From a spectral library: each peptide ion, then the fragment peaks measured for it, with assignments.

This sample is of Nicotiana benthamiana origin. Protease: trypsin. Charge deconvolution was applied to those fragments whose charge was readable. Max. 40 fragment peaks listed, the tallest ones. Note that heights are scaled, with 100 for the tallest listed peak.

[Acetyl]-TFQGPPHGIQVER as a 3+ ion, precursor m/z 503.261
{102.055, 16} <E immonium>
{116.070, 12} <a1>
{120.081, 20} <F immonium>
{126.055, 14}
{127.087, 8}
{144.065, 24} <b1>
{175.119, 14} <y1>
{195.076, 26}
{205.061, 17}
{213.087, 13}
{223.071, 28}
{231.098, 13}
{232.140, 41}
{241.082, 24}
{245.128, 15}
{259.092, 12}
{263.139, 22} <a2>
{273.123, 7} <b2-H2O>
{334.103, 7}
{352.114, 10}
{370.124, 9}
{418.220, 75}
{421.135, 10}
{439.146, 12}
{457.156, 10}
{478.277, 15}
{531.303, 40}
{591.362, 10}
{600.319, 13} <y11-H2O^2>
{618.335, 100}
{701.393, 20} <y6>
{729.367, 15}
{747.378, 75}
{834.410, 24}
{838.453, 10} <y7>
{935.504, 28} <y8>
{1032.559, 32} <y9>
{1089.579, 45} <y10>
{1200.613, 66} <y11-NH3>
{1364.704, 7} <y12>
Conf.: probable, 85%